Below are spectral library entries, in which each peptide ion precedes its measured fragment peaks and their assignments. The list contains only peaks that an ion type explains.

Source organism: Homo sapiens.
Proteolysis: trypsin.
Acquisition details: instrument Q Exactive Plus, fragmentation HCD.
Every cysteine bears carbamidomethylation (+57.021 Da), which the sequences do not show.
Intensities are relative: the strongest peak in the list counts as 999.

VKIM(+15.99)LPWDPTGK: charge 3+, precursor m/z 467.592
1) 129.1017 = 391 [y1-18]
2) 147.1133 = 108 [y1]
3) 159.0927 = 127 [imm. W]
4) 201.6209 = 149 [y4^2]
5) 204.1335 = 204 [y2]
6) 305.1840 = 215 [y3]
7) 374.2104 = 90 [int(IM(+15.99)L)]
8) 384.2250 = 134 [y4-18]
9) 399.1677 = 167 [int(PWD)]
10) 400.7032 = 150 [y7^2]
11) 402.2341 = 999 [y4]
12) 488.2950 = 149 [b4]
13) 517.2625 = 180 [y5]
14) 601.3760 = 111 [b5]
15) 703.3469 = 157 [y6]
16) 800.3954 = 274 [y7]
Confidence in the match: 99%